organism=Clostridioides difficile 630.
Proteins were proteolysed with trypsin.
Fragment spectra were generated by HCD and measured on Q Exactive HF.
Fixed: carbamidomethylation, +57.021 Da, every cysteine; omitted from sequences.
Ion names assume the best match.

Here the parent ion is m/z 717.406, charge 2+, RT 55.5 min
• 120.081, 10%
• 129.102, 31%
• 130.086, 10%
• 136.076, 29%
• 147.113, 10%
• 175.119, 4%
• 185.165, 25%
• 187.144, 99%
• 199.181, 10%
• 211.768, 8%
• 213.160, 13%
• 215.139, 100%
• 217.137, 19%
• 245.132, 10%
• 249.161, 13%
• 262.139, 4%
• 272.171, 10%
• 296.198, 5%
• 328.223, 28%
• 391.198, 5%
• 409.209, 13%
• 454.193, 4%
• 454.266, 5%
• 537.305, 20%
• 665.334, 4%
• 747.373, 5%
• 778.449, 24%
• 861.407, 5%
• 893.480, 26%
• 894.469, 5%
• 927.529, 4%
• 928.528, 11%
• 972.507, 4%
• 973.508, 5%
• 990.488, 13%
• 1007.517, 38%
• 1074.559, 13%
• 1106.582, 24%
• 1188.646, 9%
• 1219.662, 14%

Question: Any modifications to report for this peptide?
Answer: Nope.

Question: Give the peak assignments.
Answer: {"y1 +K": 147.113, "y2 +D": 262.139, "y3 +F": 409.209, "y4 +K": 537.305, "y7 +GAI": 778.449, "y8 +D": 893.480, "y9 +N": 1007.517, "y10 +V": 1106.582, "y11 +I": 1219.662, "b2 +TI": 215.139, "b3 +I": 328.223, "y1-H2O": 129.102, "y1-NH3": 130.086, "y3-H2O": 391.198, "y9-NH3": 990.488, "a2": 187.144, "int IV-CO": 185.165, "int IV": 213.160, "immonium F": 120.081}

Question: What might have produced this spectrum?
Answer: TIIVNDGAIKFDK (confidence 99%)

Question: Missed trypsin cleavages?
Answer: 1, namely after K10.